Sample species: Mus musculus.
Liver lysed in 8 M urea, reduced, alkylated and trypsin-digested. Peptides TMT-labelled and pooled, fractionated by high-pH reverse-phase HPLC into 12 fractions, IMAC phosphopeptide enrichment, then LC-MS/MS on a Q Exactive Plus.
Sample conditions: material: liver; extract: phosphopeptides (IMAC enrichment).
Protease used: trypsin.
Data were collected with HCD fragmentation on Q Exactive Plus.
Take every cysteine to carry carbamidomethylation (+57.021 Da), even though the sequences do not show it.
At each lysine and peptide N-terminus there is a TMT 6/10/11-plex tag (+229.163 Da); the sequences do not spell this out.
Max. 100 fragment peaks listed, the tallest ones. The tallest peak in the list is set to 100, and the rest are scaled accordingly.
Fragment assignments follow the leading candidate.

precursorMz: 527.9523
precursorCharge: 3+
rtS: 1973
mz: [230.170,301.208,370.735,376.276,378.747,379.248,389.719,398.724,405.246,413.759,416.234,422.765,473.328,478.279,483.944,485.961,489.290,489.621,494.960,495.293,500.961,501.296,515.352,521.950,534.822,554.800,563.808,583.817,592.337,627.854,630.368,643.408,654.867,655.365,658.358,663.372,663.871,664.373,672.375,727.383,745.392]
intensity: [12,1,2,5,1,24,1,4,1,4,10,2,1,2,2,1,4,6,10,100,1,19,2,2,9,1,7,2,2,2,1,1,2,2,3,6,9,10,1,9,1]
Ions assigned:
y1+: 376.276
y4++: 379.248
y7++: 583.817
b1+: 301.208
b2+: 416.234
b4+: 658.358
y2-NH3+: 515.352
y3-NH3+: 643.408
y4-NH3++: 370.735
y5-H3PO4++: 413.759
y6-H3PO4++: 478.279
y7-H3PO4++: 534.822
y8-H3PO4++: 592.337
b5-H3PO4+: 727.383
b8-H3PO4++: 554.800
a4+: 630.368
precursor-H3PO4+++: 495.293
precursor-H2O+++: 521.950
whole tag: 230.170
Leading candidate: ADLES[Phospho]PQRK (very high)
Molecular formula: C59[13C]8H115N16[15N]2O23P; Explained intensity: 67%; Bond coverage: 5 of 8; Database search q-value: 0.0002; Protein match: Krueppel-like factor 13 (Klf13, Q9JJZ6); Residues: 159-167; Species: Mus musculus